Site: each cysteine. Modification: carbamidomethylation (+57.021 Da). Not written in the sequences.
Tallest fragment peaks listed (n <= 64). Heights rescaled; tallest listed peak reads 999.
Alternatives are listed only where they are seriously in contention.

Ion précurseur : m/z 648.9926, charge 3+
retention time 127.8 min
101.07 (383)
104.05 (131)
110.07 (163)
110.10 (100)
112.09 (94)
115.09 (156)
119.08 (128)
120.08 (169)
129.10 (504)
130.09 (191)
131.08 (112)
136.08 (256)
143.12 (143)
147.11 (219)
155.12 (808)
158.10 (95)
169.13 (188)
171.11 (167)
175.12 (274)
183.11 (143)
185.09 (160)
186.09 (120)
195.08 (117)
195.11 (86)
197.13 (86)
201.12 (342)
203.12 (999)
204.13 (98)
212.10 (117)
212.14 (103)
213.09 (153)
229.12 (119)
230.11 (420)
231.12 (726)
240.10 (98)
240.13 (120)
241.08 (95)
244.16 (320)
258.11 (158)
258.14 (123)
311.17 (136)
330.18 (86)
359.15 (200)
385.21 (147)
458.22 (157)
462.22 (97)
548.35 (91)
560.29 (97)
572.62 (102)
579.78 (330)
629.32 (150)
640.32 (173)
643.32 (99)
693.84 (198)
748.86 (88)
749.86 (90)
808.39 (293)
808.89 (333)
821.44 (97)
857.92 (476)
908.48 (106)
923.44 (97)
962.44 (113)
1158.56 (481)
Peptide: VMVTQEVPVNEEKEEGK 99%
Mods: none
Monoisotopic mass: 1943.9510 Da
Precursor error: +2.5 ppm
Bonds covered: 10 of 16
Neutral mass: 1943.956 Da
Order taken from the database: T4-Q5, P8-V9, N10-K13
Fragment ions: 203.12 is a(2), 231.12 is b(2), 129.10 is y(1)-H2O, 1158.56 is y(10), 857.92 is y(15)++, 101.07 is imm. Q, 808.89 is y(14)++ isotope, 579.78 is y(10)++, 808.39 is y(14)++, 147.11 is y(1), 359.15 is TQE internal, 693.84 is y(12)++, 130.09 is y(1)-NH3, 458.22 is VTQE internal, 629.32 is y(11)++, 311.17 is PVN internal, 104.05 is imm. M, 962.44 is y(8), 204.13 is y(2), 923.44 is y(16)++, 462.22 is y(4), 748.86 is y(13)-H2O++, 330.18 is b(3)

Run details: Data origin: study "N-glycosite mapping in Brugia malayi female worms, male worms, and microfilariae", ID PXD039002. The material is from Brugia malayi. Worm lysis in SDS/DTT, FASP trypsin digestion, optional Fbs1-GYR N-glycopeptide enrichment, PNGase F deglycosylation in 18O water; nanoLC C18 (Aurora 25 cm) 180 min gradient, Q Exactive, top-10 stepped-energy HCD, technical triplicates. Recorded for this sample: material: whole worms; time: adult male; treatment: PNGase F deglycosylation in 18O water; extract: total tryptic peptides (no enrichment). Protein cleavage by trypsin. Spectra were acquired on Q Exactive.